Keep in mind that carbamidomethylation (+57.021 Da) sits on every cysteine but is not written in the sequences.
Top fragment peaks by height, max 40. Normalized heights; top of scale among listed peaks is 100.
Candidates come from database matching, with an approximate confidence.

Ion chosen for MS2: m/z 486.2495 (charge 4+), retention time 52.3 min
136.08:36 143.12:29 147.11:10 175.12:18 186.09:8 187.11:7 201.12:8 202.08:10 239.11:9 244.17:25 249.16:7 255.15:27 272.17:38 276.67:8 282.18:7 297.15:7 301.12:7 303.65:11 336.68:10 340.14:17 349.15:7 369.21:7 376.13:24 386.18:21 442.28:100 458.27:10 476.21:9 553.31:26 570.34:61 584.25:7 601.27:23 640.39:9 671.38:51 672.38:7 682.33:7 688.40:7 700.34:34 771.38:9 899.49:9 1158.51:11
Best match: TFHTGGVASNADITQGLPR (99%)
PTMs: none
Elemental formula: C83H132N26O28
Precursor error: -0.8 ppm
Matched intensity: 63%
Backbone bonds with an ion: 11 of 18
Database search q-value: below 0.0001
Species: Streptococcus mutans
Measured neutral mass: 1940.969 Da
Identified fragments: {"175.12": "y_1", "272.17": "y_2", "442.28": "y_4", "570.34": "y_5", "671.38": "y_6", "899.49": "y_8", "386.18": "b_3", "601.27": "b_6", "700.34": "b_7", "771.38": "b_8", "1158.51": "b_12", "255.15": "y_2-NH3", "553.31": "y_5-NH3", "682.33": "b_7-H2O", "186.09": "int(NA)", "202.08": "int(SN)", "239.11": "int(HT)", "301.12": "int(NAD)"}

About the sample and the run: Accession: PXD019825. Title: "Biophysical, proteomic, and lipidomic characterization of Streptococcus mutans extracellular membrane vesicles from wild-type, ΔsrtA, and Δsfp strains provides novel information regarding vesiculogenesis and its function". The sample comes from Streptococcus mutans serotype C. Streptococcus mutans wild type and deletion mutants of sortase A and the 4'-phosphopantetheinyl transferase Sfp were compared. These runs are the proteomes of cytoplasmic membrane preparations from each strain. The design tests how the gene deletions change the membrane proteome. Sample details: material: cytoplasmic membrane; medium: Terleckyj defined medium; genotype: srtA deletion. Enzymatic digestion was performed using trypsin. For these measurements the instrument was Q Exactive HF.